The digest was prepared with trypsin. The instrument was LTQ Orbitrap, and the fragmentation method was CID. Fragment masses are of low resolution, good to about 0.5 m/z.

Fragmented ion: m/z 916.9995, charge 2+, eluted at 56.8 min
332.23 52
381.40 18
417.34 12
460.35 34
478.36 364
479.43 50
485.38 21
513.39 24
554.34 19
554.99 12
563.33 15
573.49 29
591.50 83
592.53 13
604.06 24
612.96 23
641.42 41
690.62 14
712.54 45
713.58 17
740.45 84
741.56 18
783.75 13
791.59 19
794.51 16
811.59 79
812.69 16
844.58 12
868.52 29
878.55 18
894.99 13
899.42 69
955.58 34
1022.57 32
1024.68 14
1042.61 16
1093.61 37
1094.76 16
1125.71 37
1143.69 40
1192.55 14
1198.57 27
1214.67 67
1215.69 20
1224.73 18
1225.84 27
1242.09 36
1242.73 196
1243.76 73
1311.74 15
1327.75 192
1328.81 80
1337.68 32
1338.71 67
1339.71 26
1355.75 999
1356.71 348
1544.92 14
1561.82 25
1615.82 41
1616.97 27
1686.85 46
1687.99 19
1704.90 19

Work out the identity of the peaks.
- b13+, 1355.75
- y4+, 478.36
- b13+ isotope, 1356.71
- b12+, 1242.73
- a13+, 1327.75
- b6+, 740.45
- y5+, 591.50
- b7+, 811.59
- b12+ isotope, 1243.76
- a12+, 1214.67
- b13-NH3+, 1338.71
- y4+ isotope, 479.43
- b16+, 1686.85
- a6+, 712.54
- b15+, 1615.82
- b5+, 641.42
- b11+, 1143.69
- y11+, 1093.61
- b11-H2O+, 1125.71
- y4-H2O+, 460.35
- b9+, 955.58
- y10+, 1022.57
- b13-H2O+, 1337.68
- y5-H2O+, 573.49
- b8+, 868.52
- b12-NH3+, 1225.84
- b15+ isotope, 1616.97
- b13-NH3+ isotope, 1339.71
- y15+, 1561.82
- b4+, 513.39
- a4+, 485.38
- b16+ isotope, 1687.99
- b12-H2O+, 1224.73
- b6+ isotope, 741.56
- y11+ isotope, 1094.76
- b7-NH3+, 794.51
- b10+, 1042.61
- b7+ isotope, 812.69
- y5+ isotope, 592.53

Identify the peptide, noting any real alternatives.
RDQIQVAGSSTVLPYAK
Probability: 99%
Close rivals: nothing close

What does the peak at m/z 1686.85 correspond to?
m/z 1686.85 is assigned as b16+, that is, the first 16 residues (RDQIQVAGSSTVLPYA), charge 1+.

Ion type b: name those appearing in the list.
b4, b5, b6, b7, b8, b9, b10, b11, b12, b13, b15 and b16.

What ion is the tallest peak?
Ion b13+ is the peak at m/z 1355.75: the first 13 residues (RDQIQVAGSSTVL), charge 1+.

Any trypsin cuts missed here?
Missed sites: 1, after R1.